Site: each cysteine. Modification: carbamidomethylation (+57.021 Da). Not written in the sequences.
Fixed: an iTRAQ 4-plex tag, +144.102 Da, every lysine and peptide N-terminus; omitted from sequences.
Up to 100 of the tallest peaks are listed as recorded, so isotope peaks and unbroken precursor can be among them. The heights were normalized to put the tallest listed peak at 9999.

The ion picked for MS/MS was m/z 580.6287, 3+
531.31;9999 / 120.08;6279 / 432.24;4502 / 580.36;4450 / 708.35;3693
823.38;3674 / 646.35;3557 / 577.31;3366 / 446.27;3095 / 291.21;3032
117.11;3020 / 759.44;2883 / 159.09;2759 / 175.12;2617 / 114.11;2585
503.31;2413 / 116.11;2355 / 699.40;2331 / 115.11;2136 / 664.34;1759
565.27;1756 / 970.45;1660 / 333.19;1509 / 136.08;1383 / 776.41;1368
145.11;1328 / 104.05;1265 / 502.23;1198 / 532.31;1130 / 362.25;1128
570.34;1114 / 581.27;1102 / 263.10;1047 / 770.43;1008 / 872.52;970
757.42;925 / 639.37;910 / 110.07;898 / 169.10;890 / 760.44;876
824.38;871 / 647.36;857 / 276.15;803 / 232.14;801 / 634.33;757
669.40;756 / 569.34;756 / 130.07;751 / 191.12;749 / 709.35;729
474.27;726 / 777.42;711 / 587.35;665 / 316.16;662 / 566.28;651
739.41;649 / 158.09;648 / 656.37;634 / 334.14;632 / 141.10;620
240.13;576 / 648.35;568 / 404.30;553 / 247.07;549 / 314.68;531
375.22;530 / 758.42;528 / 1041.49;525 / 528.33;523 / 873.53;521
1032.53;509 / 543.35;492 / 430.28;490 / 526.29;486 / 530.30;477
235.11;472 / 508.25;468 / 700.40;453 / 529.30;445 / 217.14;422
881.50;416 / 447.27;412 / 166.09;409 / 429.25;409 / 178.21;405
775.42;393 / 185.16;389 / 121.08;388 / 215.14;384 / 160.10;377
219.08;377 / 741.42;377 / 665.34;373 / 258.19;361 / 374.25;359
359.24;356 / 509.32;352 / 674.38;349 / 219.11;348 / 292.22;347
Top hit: MVGVPAAFDMMLTGR
Reliability: 99%
PTMs: only the fixed ones; Chemical formula: C73[13C]3H126N19[15N]O20S3; Calculated mass: 1738.8690 Da; Share of listed intensity explained: 60%; Protein: Trifunctional enzyme subunit alpha, mitochondrial (Hadha, Q8BMS1); Location: 191-205; Protein's organism: Mus musculus; Precursor neutral mass: 1738.864 Da; Residues whose order the peaks leave open: P5-A6
Annotation: b4 at 531.31 | Imm-F at 120.08 | b3 at 432.24 | y6 at 708.35 | y7 at 823.38 | y5 at 577.31 | y4 at 446.27 | tag reporter at 117.11 | y1 at 175.12 | tag reporter at 114.11 | a4 at 503.31 | tag reporter at 116.11 | b6 at 699.40 | tag reporter at 115.11 | y8 at 970.45 | y3 at 333.19 | cleaved tag at 145.11 | Imm-M at 104.05 | int PAAFD at 502.23 | b4 13C at 532.31 | int FD at 263.10 | b7 at 770.43 | int PA at 169.10 | y7 13C at 824.38 | b1 at 276.15 | y2 at 232.14 | int AF-CO at 191.12 | y6 13C at 709.35 | y3-NH3 at 316.16 | y1-NH3 at 158.09 | int AFD at 334.14 | int PA-CO at 141.10 | int PAA at 240.13 | int DM at 247.07 | b2 at 375.22 | y9 at 1041.49 | b9 at 1032.53 | int FD-CO at 235.11 | b6 13C at 700.40 | y4 13C at 447.27 | Imm-F 13C at 121.08 | int LT at 215.14 | int DM-CO at 219.08 | int AF at 219.11

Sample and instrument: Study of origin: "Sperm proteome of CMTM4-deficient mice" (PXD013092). Source organism: Mus musculus. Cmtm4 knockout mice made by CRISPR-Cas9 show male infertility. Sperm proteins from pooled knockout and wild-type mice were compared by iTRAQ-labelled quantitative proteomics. The sample: material: sperm; itraq mix: Cmtm4 knockout and wild type. The protease used was trypsin. Acquired on Q Exactive.